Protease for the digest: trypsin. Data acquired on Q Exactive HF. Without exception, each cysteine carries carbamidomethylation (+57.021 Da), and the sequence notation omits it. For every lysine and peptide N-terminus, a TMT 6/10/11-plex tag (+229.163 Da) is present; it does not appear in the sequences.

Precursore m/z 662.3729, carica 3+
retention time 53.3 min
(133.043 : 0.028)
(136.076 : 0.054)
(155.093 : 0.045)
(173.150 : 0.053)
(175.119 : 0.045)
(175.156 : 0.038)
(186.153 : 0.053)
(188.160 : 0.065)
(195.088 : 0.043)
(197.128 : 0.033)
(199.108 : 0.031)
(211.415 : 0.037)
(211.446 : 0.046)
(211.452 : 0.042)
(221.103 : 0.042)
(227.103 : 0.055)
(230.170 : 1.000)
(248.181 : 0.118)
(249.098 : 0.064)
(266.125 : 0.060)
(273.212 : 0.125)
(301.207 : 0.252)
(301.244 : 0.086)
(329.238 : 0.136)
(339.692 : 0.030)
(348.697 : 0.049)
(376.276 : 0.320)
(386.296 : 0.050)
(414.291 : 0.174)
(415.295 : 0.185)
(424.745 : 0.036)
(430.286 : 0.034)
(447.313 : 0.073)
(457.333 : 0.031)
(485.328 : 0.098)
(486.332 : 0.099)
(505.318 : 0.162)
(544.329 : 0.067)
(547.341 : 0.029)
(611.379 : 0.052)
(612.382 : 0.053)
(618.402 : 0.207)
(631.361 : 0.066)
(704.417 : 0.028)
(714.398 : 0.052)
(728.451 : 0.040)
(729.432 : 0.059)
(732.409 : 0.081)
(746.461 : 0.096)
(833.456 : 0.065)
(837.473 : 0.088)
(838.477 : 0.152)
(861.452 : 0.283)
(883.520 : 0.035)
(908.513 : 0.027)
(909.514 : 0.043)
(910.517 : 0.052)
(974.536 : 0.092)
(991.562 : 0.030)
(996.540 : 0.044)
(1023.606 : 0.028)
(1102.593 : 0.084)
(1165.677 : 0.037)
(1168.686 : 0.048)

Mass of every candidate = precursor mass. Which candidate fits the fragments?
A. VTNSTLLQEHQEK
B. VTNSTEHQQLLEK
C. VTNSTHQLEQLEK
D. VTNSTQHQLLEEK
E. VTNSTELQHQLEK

Choice E (VTNSTELQHQLEK).

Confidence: 0.99
Explained peaks: 230.170: tag ion, 301.244: a1, 329.238: b1, 376.276: y1, 430.286: b2, 505.318: y2, 544.329: b3, 618.402: y3, 631.361: b4, 704.417: a5, 714.398: b5-H2O, 728.451: y4-H2O, 729.432: y4-NH3, 732.409: b5, 746.461: y4, 833.456: a6, 861.452: b6, 883.520: y5, 974.536: b7, 1102.593: b8